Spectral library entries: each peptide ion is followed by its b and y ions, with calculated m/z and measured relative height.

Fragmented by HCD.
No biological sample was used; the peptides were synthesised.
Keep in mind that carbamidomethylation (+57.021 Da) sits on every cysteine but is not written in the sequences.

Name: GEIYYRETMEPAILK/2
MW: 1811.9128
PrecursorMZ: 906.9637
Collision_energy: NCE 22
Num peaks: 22
147.113 42 y1
187.071 6 b2
260.197 68 y2
300.155 7 b3
373.281 19 y3
541.371 100 y5
636.782 6 b10++
670.413 8 y6
685.308 12 b11++
720.827 45 b12++
757.390 8 y12++
777.369 46 b13++
813.932 68 y13++
833.911 27 b14++
878.453 16 y14++
911.426 12 b7
1012.473 7 b8
1143.514 16 b9
1272.557 99 b10
1440.646 37 b12
1553.730 54 b13
1666.815 23 b14

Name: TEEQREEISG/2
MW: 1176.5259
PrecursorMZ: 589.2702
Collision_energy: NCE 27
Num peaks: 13
163.071 86 y2
231.098 54 b2
276.155 11 y3
360.140 7 b3
451.696 53 b7++
508.238 34 b8++
551.754 34 b9++
644.300 8 b5
773.342 8 b6
818.400 17 y7
902.385 100 b7
947.443 51 y8
1015.469 87 b8

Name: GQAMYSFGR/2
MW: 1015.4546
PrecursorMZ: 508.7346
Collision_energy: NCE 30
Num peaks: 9
175.119 5 y1
186.087 52 b2
232.140 4 y2
257.124 31 b3
379.209 6 y3
466.241 30 y4
629.304 60 y5
760.345 49 y6
831.382 100 y7

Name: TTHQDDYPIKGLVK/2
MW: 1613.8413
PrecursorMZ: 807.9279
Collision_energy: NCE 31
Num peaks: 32
147.113 12 y1
203.103 2 b2
246.181 15 y2
340.162 27 b3
359.265 3 y3
416.287 26 y4
468.220 15 b4
479.699 3 b8++
544.382 16 y5
583.247 11 b5
600.288 1 b10++
628.799 12 b11++
638.351 5 y11++
657.466 2 y6
685.341 11 b12++
698.274 21 b6
706.880 100 y12++
734.875 6 b13++
754.519 29 y7
757.404 12 y13++
861.337 29 b7
917.582 26 y8
958.390 3 b8
1032.609 12 y9
1071.474 13 b9
1147.636 32 y10
1199.569 4 b10
1256.591 2 b11
1275.694 26 y11
1369.675 5 b12
1412.753 3 y12
1468.743 2 b13

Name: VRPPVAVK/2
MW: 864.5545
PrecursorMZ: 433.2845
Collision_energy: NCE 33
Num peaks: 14
147.113 43 y1
225.645 4 b4++
246.181 13 y2
256.177 13 b2
275.179 3 b5++
305.700 2 y6++
310.698 5 b6++
317.218 4 y3
353.230 5 b3
513.340 2 y5
549.351 27 b5
610.392 18 y6
620.388 100 b6
719.456 26 b7

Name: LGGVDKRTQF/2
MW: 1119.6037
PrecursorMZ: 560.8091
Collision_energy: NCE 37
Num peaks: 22
166.086 10 y1
171.113 28 b2
228.134 44 b3
294.145 1 y2
327.203 3 b4
340.198 9 y5++
395.193 2 y3
397.711 16 y6++
414.240 2 b8++
442.230 3 b5
447.246 12 y7++
475.756 36 y8++
478.270 6 b9++
504.267 100 y9++
551.294 21 y4
679.389 82 y5
726.426 2 b7
794.416 72 y6
827.473 2 b8
893.484 6 y7
950.505 21 y8
1007.527 47 y9

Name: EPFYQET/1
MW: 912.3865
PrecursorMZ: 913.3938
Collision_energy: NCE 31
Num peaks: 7
120.066 45 y1
227.103 68 b2
374.171 100 b3
377.167 54 y3
537.234 77 b4
540.230 30 y4
665.293 73 b5

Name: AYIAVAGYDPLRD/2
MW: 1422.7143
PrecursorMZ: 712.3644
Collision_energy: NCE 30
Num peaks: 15
134.045 2 y1
235.108 51 b2
290.146 3 y2
348.192 60 b3
419.229 45 b4
500.283 86 y4
518.297 12 b5
589.334 3 b6
615.310 11 y5
778.373 11 y6
835.394 80 y7
906.432 100 y8
1005.500 42 y9
1076.537 46 y10
1189.621 9 y11

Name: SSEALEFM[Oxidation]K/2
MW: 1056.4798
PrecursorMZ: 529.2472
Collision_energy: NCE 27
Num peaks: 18
147.113 12 y1
175.071 57 b2
294.148 17 y2
304.114 29 b3
342.175 7 y5++
375.151 32 b4
377.694 2 y6++
441.217 46 y3
442.215 13 y7++
485.731 8 y8++
488.235 16 b5
570.259 73 y4
617.278 4 b6
683.343 79 y5
754.380 100 y6
883.423 64 y7
911.382 1 b8
970.455 6 y8

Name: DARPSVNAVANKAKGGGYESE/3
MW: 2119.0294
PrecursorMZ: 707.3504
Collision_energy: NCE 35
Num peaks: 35
148.060 71 y1
187.071 7 b2
235.092 100 y2
313.666 2 b6++
343.172 27 b3
364.135 3 y3
370.688 38 b7++
406.206 54 b8++
455.741 8 b9++
491.259 3 b10++
513.249 1 y10++
527.257 12 b5
570.270 2 y11++
605.789 2 y12++
626.326 37 b6
647.847 14 b13++
698.263 2 y7
711.894 6 b14++
740.369 61 b7
768.916 3 b16++
797.426 6 b17++
811.406 93 b8
826.358 11 y8
878.958 13 b18++
897.395 15 y9
910.474 32 b9
943.479 13 b19++
981.511 17 b10
986.995 4 b20++
1025.490 6 y10
1095.554 12 b11
1139.533 5 y11
1210.570 9 y12
1223.649 4 b12
1294.686 3 b13

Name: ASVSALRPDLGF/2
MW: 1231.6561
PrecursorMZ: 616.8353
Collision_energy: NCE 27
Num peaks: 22
159.076 10 b2
166.086 16 y1
223.108 16 y2
258.145 3 b3
336.192 3 y3
345.177 6 b4
416.214 2 b5
488.267 1 y9++
505.785 1 b10++
529.298 2 b6
537.801 6 y10++
548.271 18 y5
685.399 27 b7
704.373 24 y6
817.457 39 y7
888.494 36 y8
897.479 10 b9
975.526 100 y9
1010.563 17 b10
1067.584 15 b11
1074.594 12 y10
1161.626 2 y11

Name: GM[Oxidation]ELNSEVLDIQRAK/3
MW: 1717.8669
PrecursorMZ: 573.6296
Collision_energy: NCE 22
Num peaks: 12
205.064 18 b2
334.107 10 b3
422.256 1 y7++
447.191 3 b4
471.790 1 y8++
536.311 2 y9++
579.828 8 y10++
615.394 1 y5
636.849 28 y11++
693.391 32 y12++
730.421 1 y6
757.912 100 y13++